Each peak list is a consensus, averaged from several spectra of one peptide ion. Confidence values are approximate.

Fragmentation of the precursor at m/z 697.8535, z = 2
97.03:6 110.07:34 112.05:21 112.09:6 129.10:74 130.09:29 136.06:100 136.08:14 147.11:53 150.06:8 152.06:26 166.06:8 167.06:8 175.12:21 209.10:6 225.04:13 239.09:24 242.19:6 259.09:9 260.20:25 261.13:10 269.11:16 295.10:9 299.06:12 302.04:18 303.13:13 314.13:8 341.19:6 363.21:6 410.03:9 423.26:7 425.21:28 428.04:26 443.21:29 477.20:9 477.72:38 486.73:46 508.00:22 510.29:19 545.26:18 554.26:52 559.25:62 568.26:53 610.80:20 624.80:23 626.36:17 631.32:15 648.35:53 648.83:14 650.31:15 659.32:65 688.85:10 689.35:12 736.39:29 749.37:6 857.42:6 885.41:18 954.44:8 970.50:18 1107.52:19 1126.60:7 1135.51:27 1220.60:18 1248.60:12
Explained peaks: imm H 110.07, imm R-NH3 112.09, y1-H2O 129.10, y1-NH3 130.09, imm Y 136.08, y1 147.11, y2-H2O 242.19, y2 260.20, b2 269.11, int PES 314.13, y3 423.26, b3 425.21, b7++ 443.21, int PESY 477.20, b8-H2O++ 477.72, b8++ 486.73, y4 510.29, b9-H2O++ 559.25, b9++ 568.26, b10++ 624.80, a5 631.32, b5 659.32, parent-H2O++ 688.85, parent-NH3++ 689.35, y6 736.39, a7 857.42, b7 885.41, b8-H2O 954.44, y8 970.50, a9 1107.52, y9 1126.60, b9 1135.51, a10 1220.60, b10 1248.60
Call: MHRPHPESYIK
Posterior probability: 0.99
Mods: none
Molecular formula: C62H95N19O16S
Theoretical neutral mass: 1393.6925 Da
Matched intensity: 59%
Residues whose order the peaks leave open: M1-H2, P4-H5, P6-E7

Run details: The sample originates from Escherichia coli. Which fragmentation method? HCD.